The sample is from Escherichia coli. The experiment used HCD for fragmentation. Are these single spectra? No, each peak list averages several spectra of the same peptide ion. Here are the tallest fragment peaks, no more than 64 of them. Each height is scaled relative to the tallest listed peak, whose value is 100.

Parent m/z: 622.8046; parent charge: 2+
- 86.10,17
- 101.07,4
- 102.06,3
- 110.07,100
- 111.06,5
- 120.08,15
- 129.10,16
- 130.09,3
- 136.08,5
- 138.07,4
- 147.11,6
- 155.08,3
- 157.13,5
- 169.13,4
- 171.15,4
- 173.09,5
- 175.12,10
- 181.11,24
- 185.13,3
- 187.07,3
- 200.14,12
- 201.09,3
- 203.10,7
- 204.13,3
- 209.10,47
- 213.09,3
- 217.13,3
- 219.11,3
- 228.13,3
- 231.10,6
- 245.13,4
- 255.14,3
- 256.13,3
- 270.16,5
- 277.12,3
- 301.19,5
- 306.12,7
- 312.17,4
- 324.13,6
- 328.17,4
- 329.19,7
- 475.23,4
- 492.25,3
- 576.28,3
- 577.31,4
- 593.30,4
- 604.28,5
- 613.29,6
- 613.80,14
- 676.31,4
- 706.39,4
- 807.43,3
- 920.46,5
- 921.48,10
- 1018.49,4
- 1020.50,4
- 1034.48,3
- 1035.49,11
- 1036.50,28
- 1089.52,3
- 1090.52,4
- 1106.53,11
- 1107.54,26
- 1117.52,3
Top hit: HADNTLTF(+15.99)GPR [0.99]
Elemental formula: C53H81N17O18
Intensity explained: 65%
Source protein: Large ribosomal subunit protein uL6 (rplF, P0AG55)
Organism: Escherichia coli
Order not fixed by the main ion series: G9-P10
Assignments: L/I immonium = 86.10 | H immonium = 110.07 | F immonium = 120.08 | int(GP) = 155.08 | y1 = 175.12 | a2 = 181.11 | int(AD) = 187.07 | b2 = 209.10 | y2-NH3 = 255.14 | b3-H2O = 306.12 | y3-NH3 = 312.17 | b3 = 324.13 | y3 = 329.19 | y4-NH3 = 475.23 | y4 = 492.25 | y5 = 593.30 | precursor-H2O++ = 613.80 | y6 = 706.39 | y7 = 807.43 | y8 = 921.48 | y9-H2O = 1018.49 | y9 = 1036.50 | y10-H2O = 1089.52 | y10-NH3 = 1090.52 | y10 = 1107.54